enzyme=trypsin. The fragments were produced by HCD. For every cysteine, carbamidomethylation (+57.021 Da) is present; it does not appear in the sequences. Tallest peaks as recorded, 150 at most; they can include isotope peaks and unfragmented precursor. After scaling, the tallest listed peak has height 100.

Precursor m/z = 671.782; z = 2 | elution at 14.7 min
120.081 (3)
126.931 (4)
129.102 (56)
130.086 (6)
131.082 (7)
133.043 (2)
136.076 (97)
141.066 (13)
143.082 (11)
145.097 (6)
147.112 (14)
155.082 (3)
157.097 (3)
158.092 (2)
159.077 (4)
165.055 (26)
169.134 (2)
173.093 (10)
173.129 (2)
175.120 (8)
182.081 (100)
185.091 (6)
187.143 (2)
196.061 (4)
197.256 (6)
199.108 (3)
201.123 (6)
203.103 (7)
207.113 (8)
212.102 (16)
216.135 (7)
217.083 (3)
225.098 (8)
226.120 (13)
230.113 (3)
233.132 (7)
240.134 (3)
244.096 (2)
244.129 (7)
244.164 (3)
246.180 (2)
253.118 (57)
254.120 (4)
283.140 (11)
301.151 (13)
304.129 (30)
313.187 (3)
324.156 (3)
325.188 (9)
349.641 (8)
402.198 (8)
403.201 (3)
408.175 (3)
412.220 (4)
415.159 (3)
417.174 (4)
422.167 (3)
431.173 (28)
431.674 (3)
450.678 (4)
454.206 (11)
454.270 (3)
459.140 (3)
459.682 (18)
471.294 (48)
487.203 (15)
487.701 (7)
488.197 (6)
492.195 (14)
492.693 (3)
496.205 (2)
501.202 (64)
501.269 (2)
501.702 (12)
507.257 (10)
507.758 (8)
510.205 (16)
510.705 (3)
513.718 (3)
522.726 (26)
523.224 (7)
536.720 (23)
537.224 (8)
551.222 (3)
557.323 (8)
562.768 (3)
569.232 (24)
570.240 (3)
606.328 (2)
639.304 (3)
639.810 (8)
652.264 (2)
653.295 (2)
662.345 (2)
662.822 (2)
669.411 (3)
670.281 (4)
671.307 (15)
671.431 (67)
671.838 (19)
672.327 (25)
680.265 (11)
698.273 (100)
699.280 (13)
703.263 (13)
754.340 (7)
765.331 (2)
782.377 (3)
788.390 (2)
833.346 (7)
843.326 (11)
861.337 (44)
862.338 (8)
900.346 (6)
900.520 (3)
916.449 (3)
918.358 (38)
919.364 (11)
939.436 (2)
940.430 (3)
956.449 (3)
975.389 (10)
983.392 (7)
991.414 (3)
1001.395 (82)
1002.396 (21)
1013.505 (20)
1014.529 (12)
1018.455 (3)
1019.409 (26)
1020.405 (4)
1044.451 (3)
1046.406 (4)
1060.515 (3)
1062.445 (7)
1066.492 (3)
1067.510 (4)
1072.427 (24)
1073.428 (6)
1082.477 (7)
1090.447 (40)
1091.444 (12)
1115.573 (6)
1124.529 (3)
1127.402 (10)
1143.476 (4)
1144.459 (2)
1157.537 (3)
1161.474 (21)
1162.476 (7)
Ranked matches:
* HSTQDEYGTAAY | very high
PTMs: none
Theoretical neutral mass: 1341.5473 Da
Bond coverage: 9 of 11
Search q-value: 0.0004
Cleavage: one end was not made by the enzyme
Ions assigned: internal GT-CO = 131.082; imm(Y) = 136.076; internal GT-H2O = 141.066; internal AA = 143.082; internal TA-CO = 145.097; internal TA-H2O = 155.082; internal GT = 159.077; internal TA = 173.093; y1 = 182.081; internal TQ-H2O = 212.102; b2 = 225.098; internal TAA-H2O = 226.120; internal TQ = 230.113; internal TAA = 244.129; y2 = 253.118; y2 13C = 254.120; internal GTAA = 301.151; y3 = 324.156; b6 2+ = 349.641; b7-H2O 2+ = 422.167; b7 2+ = 431.173; b7 2+ 13C = 431.674; b8-H2O 2+ = 450.678; b4 = 454.206; b8 2+ = 459.682; b9-H2O 2+ = 501.202; b9-H2O 2+ 13C = 501.702; b9 2+ = 510.205; b9 2+ 13C = 510.705; b10-H2O 2+ = 536.720; b10-H2O 2+ 13C = 537.224; b5-H2O = 551.222; b5 = 569.232; b5 13C = 570.240; a6 = 670.281; b6-H2O = 680.265; b6 = 698.273; b6 13C = 699.280; a7 = 833.346; b7-H2O = 843.326; b7 = 861.337; b7 13C = 862.338; b8-H2O = 900.346; b8 = 918.358; b8 13C = 919.364; a9 = 991.414; b9-H2O = 1001.395; b9-H2O 13C = 1002.396; b9 = 1019.409; b9 13C = 1020.405; a10 = 1062.445; b10-H2O = 1072.427; b10-H2O 13C = 1073.428; b10 = 1090.447; b10 13C = 1091.444; b11-H2O = 1143.476; b11-NH3 = 1144.459; b11 = 1161.474; b11 13C = 1162.476